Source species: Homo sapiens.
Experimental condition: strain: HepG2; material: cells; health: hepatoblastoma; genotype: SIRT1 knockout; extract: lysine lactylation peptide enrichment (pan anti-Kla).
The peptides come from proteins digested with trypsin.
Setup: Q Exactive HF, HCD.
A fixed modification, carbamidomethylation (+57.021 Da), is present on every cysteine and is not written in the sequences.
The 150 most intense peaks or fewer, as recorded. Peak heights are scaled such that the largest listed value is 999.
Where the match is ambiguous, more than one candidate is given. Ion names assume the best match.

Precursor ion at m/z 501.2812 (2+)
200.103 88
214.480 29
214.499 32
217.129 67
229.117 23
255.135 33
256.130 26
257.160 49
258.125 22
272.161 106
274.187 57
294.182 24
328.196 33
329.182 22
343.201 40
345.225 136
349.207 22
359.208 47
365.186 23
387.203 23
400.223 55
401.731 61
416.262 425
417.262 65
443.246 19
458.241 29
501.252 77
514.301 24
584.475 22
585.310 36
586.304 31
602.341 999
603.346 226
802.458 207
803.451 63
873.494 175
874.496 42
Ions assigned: y2 = 274.19, y3 = 345.23, y4 = 416.26, y5 = 602.34, y6 = 802.46, y6++ = 401.73, y7 = 873.49, b3 = 200.10, b4 = 400.22, b5 = 586.30, y2-NH3 = 257.16, y3-NH3 = 328.20, y5-NH3 = 585.31, int(WA) = 258.13, int(AK[+72.0211]) = 272.16, int(K[+72.0211]W-CO) = 359.21, int(K[+72.0211]W) = 387.20, int(AK[+72.0211]W) = 458.24, y4 isotope = 417.26, y5 isotope = 603.35, y7 isotope = 874.50
First choice: GAAK[+72.0211]WAAVR - 0.75
Observed mass: 1000.548 Da